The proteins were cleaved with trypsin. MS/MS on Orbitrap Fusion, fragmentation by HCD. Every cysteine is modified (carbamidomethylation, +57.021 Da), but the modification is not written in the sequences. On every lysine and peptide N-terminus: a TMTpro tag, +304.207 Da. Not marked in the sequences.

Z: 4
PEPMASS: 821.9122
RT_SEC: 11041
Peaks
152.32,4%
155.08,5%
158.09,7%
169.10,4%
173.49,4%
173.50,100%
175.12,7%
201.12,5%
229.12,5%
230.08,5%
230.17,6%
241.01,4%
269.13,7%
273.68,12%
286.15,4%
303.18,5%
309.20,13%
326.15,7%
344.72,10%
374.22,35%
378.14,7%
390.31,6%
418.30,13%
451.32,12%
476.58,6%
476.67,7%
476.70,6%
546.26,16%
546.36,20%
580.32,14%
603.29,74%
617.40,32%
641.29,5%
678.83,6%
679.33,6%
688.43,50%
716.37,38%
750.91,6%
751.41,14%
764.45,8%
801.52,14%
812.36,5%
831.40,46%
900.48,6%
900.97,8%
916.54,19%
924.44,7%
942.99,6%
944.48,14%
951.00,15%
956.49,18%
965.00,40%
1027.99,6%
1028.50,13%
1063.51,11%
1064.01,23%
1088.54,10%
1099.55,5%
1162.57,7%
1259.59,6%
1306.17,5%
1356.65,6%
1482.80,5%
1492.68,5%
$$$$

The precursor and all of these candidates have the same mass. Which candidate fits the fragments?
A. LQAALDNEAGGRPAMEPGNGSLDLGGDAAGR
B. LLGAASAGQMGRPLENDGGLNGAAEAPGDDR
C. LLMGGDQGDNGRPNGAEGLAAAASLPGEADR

A - LQAALDNEAGGRPAMEPGNGSLDLGGDAAGR. The b and y ion matches total 23 for A, 2 for B and 2 for C.

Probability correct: 99%
Identified fragments:
ion	m/z
y1	175.12
y3	303.18
y4	374.22
y6	546.26
y7	603.29
y8	716.37
y9	831.40
y10	944.48
y12	1088.54
y14	1259.59
y15	1356.65
y15++	678.83
y22++	1027.99
y23++	1063.51
b1	418.30
b2	546.36
b3	617.40
b4	688.43
b5	801.52
b6	916.54
b12++	750.91
b15++	900.48
b16++	965.00
y1-NH3	158.09
y3-NH3	286.15
b12-H2O	1482.80
b16-NH3++	956.49
b21-NH3++	1162.57
a1	390.31
internal PG	155.08
internal PA	169.10
internal SL	201.12
internal LD	229.12
internal DN	230.08
internal PGN	269.13
internal PGNG	326.15
y15++ M+1	679.33
b15++ M+1	900.97
y22++ M+1	1028.50
y23++ M+1	1064.01